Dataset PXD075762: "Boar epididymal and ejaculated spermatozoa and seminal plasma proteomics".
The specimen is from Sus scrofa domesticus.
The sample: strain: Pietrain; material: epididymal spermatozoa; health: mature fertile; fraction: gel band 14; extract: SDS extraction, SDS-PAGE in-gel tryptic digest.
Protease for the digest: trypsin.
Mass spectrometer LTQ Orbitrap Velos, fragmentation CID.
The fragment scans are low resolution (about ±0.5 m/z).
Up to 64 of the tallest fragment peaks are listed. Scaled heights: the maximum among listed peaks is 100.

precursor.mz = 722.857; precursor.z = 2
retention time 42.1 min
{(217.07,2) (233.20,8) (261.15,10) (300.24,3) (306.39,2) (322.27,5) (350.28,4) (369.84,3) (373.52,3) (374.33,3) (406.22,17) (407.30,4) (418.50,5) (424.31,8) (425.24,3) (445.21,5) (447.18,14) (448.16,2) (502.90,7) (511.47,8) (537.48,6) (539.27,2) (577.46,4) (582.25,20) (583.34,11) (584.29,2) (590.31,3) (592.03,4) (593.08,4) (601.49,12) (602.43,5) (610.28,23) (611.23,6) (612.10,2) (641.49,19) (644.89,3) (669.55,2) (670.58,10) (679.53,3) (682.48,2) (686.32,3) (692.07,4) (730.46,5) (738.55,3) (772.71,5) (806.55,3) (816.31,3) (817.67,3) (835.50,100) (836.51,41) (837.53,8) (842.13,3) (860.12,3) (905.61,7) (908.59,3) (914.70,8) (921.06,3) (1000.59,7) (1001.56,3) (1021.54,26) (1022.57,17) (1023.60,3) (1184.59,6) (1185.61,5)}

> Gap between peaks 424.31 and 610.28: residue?
Gap: 185.97 | Match: tryptophan (W) | Residue mass: 186.08

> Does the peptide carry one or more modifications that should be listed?
The answer is no.

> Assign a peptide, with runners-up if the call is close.
- YPYWPHRPIES (0.99)

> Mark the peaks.
y2-H2O (217.07), a2 (233.20), b2 (261.15), y6++ (369.84), b3-H2O (406.22), b3-H2O isotope (407.30), b3 (424.31), b3 isotope (425.24), y4 (445.21), a4 (582.25), y5 (601.49), y5 isotope (602.43), b4 (610.28), b4 isotope (611.23), y10++ (641.49), b10++ (670.58), y6 (738.55), y7 (835.50), y7 isotope (836.51), b7 (1000.59), b7 isotope (1001.56), y8 (1021.54), y8 isotope (1022.57), y9 (1184.59), y9 isotope (1185.61)